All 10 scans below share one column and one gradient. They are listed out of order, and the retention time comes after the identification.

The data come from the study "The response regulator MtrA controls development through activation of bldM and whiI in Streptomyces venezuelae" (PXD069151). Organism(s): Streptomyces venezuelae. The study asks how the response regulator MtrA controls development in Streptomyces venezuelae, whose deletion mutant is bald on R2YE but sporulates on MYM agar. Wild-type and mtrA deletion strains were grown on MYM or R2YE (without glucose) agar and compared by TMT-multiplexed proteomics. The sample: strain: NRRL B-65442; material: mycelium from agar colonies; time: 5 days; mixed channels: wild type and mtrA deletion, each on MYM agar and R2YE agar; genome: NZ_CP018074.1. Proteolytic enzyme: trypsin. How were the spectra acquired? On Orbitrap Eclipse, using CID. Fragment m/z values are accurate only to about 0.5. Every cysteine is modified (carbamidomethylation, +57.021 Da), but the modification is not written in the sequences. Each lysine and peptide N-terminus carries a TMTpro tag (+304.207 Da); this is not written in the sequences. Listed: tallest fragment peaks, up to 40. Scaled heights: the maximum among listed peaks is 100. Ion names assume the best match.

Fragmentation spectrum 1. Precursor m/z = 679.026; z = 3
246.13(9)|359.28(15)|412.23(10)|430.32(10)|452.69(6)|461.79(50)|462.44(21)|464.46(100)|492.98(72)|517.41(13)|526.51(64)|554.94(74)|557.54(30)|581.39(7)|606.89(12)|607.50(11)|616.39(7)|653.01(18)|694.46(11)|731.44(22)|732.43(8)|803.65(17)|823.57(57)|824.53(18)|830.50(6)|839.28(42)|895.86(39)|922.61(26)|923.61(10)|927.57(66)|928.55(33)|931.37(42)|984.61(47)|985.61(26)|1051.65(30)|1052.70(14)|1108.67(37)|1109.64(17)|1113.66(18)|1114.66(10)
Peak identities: {"246.13": "y2", "359.28": "y3", "430.32": "y4", "464.46": "y9^2+", "492.98": "y10^2+", "526.51": "b6^2+", "554.94": "b7^2+", "557.54": "y11^2+", "581.39": "b2", "606.89": "y12^2+", "616.39": "y6", "653.01": "b9^2+", "694.46": "b3", "731.44": "y7", "732.43": "y7 13C", "803.65": "b12^2+", "823.57": "b4", "824.53": "b4 13C", "830.50": "y8", "839.28": "b13^2+", "895.86": "b14^2+", "922.61": "b5", "923.61": "b5 13C", "927.57": "y9", "928.55": "y9 13C", "931.37": "b15^2+", "984.61": "y10", "985.61": "y10 13C", "1051.65": "b6", "1052.70": "b6 13C", "1108.67": "b7", "1109.64": "b7 13C", "1113.66": "y11", "1114.66": "y11 13C"}
Putative peptide: FELEVEGPVDDAALAR
Confidence: firm, 99%
RT (min): 82.7

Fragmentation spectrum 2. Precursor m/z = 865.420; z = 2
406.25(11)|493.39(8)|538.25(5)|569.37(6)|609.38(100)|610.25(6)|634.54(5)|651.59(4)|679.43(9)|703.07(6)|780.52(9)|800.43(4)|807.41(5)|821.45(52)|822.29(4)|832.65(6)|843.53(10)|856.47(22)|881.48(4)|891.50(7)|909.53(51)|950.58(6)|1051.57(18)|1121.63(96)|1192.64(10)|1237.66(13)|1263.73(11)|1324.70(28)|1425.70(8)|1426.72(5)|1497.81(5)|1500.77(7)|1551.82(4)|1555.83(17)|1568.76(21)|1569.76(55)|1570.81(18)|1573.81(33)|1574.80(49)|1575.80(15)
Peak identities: {"406.25": "b1", "493.39": "b2", "538.25": "y4", "609.38": "y5", "610.25": "y5 13C", "651.59": "a3", "679.43": "b3", "780.52": "b4", "821.45": "y7", "822.29": "y7 13C", "856.47": "parent-18^2+", "881.48": "a5", "891.50": "b5-18", "909.53": "b5", "950.58": "y8", "1051.57": "y9", "1121.63": "b7", "1192.64": "b8", "1237.66": "y10", "1263.73": "b9", "1324.70": "y11", "1426.72": "b10", "1555.83": "b11"}
Putative peptide: TSWTEPDAAYER
Confidence: firm, 99%
RT (min): 55.4

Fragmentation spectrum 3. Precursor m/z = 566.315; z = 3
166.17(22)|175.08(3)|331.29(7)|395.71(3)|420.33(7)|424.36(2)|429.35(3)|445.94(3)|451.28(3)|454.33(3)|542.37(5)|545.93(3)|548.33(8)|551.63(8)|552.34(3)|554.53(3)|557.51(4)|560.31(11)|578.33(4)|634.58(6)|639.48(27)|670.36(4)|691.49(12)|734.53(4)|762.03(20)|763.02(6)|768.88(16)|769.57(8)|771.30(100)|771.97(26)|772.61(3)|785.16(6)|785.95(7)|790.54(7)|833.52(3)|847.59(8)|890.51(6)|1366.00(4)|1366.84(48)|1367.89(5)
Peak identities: {"166.17": "y2^2+", "175.08": "y1", "331.29": "y2", "420.33": "b1", "424.36": "b6^2+", "429.35": "y3-17", "454.33": "y7^2+", "542.37": "y4-17", "551.63": "y9-18^2+", "578.33": "b3", "639.48": "y11^2+", "670.36": "y5-17", "691.49": "b4", "762.03": "b11^2+", "772.61": "b5-18", "790.54": "b5", "833.52": "y6-17", "847.59": "b6", "890.51": "y7-17", "1366.84": "b10", "1367.89": "b10 13C"}
Putative peptide: DGTLVGYQLDRR
Confidence: firm, 99%
RT (min): 55.1

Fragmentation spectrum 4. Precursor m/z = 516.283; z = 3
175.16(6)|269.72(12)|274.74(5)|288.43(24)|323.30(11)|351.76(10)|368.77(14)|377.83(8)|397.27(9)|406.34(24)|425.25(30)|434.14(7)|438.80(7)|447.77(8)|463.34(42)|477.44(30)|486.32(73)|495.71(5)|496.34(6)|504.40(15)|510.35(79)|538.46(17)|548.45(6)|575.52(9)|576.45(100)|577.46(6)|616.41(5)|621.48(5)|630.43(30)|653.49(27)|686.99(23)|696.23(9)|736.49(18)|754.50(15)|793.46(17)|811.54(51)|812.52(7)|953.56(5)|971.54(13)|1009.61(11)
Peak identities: {"175.16": "y1", "269.72": "y4^2+", "368.77": "y6-18^2+ or b4^2+", "377.83": "y6^2+", "397.27": "b5^2+ or y7-18^2+", "406.34": "b1 or y7^2+", "425.25": "y3", "438.80": "b6-18^2+", "447.77": "b6^2+", "463.34": "b2", "477.44": "y8-18^2+", "486.32": "y8^2+", "496.34": "b7-18^2+", "510.35": "parent-18^3+", "538.46": "y4", "548.45": "a3", "576.45": "b3", "577.46": "b3 13C", "621.48": "b9-18^2+", "630.43": "b9^2+", "653.49": "y5", "686.99": "b10^2+", "736.49": "b4", "754.50": "y6", "793.46": "b5", "811.54": "y7", "812.52": "y7 13C", "953.56": "y8-18", "971.54": "y8", "1009.61": "b7"}
Putative peptide: TGICGTDLHIR
Confidence: firm, 99%
RT (min): 54.2

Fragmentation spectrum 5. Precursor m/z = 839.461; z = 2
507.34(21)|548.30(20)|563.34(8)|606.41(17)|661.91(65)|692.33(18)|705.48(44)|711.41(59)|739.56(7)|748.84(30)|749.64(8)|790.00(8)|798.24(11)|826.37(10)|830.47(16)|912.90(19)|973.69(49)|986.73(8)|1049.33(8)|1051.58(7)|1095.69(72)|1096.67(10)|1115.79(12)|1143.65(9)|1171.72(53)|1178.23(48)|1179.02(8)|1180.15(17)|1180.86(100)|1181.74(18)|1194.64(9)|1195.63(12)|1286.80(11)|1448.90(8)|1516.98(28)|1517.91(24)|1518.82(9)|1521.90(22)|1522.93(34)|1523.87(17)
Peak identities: {"507.34": "b2", "563.34": "y5", "606.41": "b3", "692.33": "y6", "705.48": "b4", "830.47": "parent-18^2+", "973.69": "y9", "986.73": "b7", "1115.79": "b8", "1171.72": "y11", "1286.80": "y12"}
Putative peptide: SDVVPAIEMAVSR
Confidence: firm, 99%
RT (min): 82.1

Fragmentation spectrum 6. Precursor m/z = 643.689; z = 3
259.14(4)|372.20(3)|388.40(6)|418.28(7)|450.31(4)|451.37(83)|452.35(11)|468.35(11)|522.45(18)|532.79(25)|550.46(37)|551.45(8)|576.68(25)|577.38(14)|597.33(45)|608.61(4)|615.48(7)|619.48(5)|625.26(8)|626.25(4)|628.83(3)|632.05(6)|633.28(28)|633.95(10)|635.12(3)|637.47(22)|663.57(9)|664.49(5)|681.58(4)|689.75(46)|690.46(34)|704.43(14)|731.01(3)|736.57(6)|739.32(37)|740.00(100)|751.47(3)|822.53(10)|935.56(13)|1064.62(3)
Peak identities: {"451.37": "y1", "452.35": "y1 13C", "468.35": "b6^2+", "522.45": "y2", "532.79": "b7^2+", "577.38": "b3-17", "597.33": "b8^2+", "619.48": "y3-18", "637.47": "y3", "704.43": "b10^2+", "731.01": "b11-18^2+", "736.57": "y4", "740.00": "b11^2+", "822.53": "b5", "935.56": "b6", "1064.62": "b7"}
Putative peptide: MTGEVIEEVDAK
Confidence: firm, 99%
RT (min): 72.4

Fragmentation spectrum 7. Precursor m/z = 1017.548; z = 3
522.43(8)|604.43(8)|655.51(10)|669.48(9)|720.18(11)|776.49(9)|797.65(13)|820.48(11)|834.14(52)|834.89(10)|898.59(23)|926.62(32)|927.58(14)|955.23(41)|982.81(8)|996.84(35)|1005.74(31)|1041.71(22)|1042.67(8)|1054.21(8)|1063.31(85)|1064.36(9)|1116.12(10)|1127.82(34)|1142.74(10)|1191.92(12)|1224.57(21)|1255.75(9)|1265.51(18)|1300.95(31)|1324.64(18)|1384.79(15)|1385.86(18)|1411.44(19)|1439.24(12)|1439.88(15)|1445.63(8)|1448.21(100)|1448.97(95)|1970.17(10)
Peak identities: {"522.43": "y2", "604.43": "b3", "655.51": "b7^2+", "669.48": "y3", "720.18": "b8^2+", "776.49": "b9^2+", "797.65": "y4", "820.48": "b5", "834.14": "b10^2+", "898.59": "b11^2+", "926.62": "y5", "927.58": "y5 13C", "955.23": "b12^2+", "996.84": "b13-18^2+", "1005.74": "b13^2+", "1041.71": "y6", "1042.67": "y6 13C", "1054.21": "b14-18^2+", "1063.31": "b14^2+", "1116.12": "y14^2+", "1127.82": "b15^2+", "1142.74": "y7", "1191.92": "b16^2+", "1224.57": "y16^2+", "1255.75": "y8", "1265.51": "b17^2+", "1300.95": "b18^2+", "1324.64": "y18^2+", "1384.79": "y9"}
Putative peptide: VAESEGKELDELTDEQFAK
Confidence: firm, 99%
RT (min): 71.2

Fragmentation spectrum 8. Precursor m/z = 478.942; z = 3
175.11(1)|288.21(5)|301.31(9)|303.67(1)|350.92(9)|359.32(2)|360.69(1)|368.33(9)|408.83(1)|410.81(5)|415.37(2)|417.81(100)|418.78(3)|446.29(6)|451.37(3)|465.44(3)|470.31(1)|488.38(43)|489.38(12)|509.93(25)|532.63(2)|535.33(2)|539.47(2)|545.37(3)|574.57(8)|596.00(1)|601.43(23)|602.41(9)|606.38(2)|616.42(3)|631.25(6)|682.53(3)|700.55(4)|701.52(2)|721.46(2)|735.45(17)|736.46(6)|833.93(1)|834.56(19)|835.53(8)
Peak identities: {"288.21": "y2", "301.31": "y5^2+", "350.92": "y6^2+", "368.33": "b4^2+", "415.37": "y7^2+", "417.81": "b5^2+", "465.44": "b6-18^2+", "488.38": "y4", "489.38": "y4 13C", "509.93": "b7^2+", "535.33": "b2", "574.57": "b8^2+", "601.43": "y5", "602.41": "y5 13C", "606.38": "b3", "682.53": "y6-18", "700.55": "y6", "701.52": "y6 13C", "735.45": "b4", "736.46": "b4 13C", "834.56": "b5", "835.53": "b5 13C"}
Putative peptide: TEAEVLAELR
Confidence: firm, 99%
RT (min): 70.8

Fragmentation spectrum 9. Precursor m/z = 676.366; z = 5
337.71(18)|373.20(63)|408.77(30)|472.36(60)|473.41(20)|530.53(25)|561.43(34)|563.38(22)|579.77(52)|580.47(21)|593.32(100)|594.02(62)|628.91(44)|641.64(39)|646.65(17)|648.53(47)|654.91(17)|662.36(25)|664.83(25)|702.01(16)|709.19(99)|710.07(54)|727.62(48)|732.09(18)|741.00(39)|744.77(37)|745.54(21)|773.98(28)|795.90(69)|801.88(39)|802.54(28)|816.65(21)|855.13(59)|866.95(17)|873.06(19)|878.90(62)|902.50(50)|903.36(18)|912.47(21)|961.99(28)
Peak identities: {"472.36": "y4", "473.41": "y4 13C", "530.53": "b8^2+", "561.43": "b3", "628.91": "y9^2+", "741.00": "y17^3+", "773.98": "y18^3+", "816.65": "b6 or y19^3+", "855.13": "y20^3+", "866.95": "y13^2+", "902.50": "y22^3+"}
Putative peptide: AQGLAADQVFLDLEDACAPLAKPEAR
Confidence: firm, 99%
RT (min): 88.0

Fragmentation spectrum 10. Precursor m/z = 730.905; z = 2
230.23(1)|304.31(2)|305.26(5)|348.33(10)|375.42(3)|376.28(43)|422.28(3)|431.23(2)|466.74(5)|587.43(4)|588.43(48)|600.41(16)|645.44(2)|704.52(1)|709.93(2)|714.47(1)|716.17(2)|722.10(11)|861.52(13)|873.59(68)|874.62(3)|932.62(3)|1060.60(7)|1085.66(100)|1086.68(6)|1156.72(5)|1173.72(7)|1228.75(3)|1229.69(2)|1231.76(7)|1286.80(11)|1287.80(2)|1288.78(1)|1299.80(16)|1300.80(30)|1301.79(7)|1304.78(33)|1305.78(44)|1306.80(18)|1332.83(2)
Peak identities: {"348.33": "a1", "376.28": "b1", "588.43": "b3", "600.41": "y5", "645.44": "b4", "714.47": "b5-18", "722.10": "parent-18^2+", "861.52": "b6", "873.59": "y8", "874.62": "y8 13C", "932.62": "b7", "1060.60": "b8", "1085.66": "y10", "1086.68": "y10 13C", "1156.72": "b9-17", "1173.72": "b9", "1286.80": "b10", "1287.80": "b10 13C"}
Putative peptide: APDGSEAQIIR
Confidence: firm, 99%
RT (min): 51.1